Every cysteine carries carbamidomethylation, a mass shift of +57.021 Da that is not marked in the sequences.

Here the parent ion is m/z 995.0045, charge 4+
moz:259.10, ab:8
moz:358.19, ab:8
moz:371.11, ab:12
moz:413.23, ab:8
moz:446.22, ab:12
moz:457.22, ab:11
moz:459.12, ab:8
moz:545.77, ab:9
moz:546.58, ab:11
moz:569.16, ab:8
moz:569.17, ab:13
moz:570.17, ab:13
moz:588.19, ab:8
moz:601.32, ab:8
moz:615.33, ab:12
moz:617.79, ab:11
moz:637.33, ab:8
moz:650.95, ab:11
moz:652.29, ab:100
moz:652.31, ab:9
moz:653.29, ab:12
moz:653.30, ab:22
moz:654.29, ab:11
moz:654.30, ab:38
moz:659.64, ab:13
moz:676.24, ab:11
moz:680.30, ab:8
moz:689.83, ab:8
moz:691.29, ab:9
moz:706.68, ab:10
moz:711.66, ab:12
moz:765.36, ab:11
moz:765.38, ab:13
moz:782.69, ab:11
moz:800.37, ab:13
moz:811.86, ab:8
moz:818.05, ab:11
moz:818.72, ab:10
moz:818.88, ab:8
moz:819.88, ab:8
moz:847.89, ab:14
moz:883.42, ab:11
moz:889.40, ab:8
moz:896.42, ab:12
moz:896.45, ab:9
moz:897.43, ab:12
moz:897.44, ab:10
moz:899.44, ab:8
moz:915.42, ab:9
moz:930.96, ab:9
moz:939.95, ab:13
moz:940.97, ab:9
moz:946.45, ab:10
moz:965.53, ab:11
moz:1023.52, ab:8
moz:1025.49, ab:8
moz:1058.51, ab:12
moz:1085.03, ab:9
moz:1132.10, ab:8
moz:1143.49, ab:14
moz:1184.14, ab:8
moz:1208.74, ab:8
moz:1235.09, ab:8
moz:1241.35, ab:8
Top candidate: EMQSEAGAAGALHGALAAGAIATTFTASQGLLLMIPNMYK
Est. probability: 90%
Lower-ranked matches: none
PTMs: none
Chemical formula: C174H282N46O54S3
Mass error: -0.2 ppm
Matched intensity: 26%
Bond coverage: 8 of 39
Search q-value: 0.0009
Ions assigned: 652.29 (y5), 765.38 (y6), 896.42 (y7), 676.24 (b6), 691.29 (b15++), 883.42 (b20++), 939.95 (b21++), 1025.49 (b23++), 371.11 (b3-H2O), 459.12 (b4-NH3), 588.19 (b5-NH3)

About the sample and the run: The sample derives from Euglena gracilis. Sample conditions: strain: NIES-48; material: cells; treatment: anaerobic (sealed, dark, no shaking, 2 days); medium: nitrogen-free modified Cramer-Myers medium pH 3.5; extract: K-epsilon-GG ubiquitin remnant peptide enrichment; method: timsTOF HT, 60 min gradient, DDA. Digestion was done with trypsin. Fragment tolerance: 0.5 m/z.